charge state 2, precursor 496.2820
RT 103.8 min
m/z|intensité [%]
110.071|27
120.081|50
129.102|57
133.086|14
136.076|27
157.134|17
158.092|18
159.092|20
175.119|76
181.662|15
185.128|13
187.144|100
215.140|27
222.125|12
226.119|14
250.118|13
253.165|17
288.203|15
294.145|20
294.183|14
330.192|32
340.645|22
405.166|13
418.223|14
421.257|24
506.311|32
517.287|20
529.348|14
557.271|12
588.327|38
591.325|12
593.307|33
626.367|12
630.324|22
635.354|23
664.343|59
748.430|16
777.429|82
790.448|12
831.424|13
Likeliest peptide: TLLAGDFVR 99%
Modifications: none; Molecular formula: C45H74N12O13; Calculated monoisotopic mass: 990.5498 Da; Explained intensity: 47%; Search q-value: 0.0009; Taxon: Mycobacterium tuberculosis; Residues the ladder does not order: T1-L2, G5-D6, F7-V8
Interpreted peaks:
ion	m/z
a2	187.144
y7	777.429
y1	175.119
y6	664.343
immonium F	120.081
y5	593.307
b2	215.140
y3	421.257
y1-NH3	158.092
int(LA-CO)	157.134
int(LA)	185.128

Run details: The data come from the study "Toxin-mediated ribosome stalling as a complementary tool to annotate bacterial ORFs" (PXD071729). Sample source (organism): Mycobacterium tuberculosis H37Rv. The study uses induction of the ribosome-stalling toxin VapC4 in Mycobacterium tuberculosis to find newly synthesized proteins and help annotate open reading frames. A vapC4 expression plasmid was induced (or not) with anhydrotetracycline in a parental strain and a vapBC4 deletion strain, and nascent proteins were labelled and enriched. The peptides come from proteins digested with trypsin. These spectra were measured on Orbitrap Eclipse.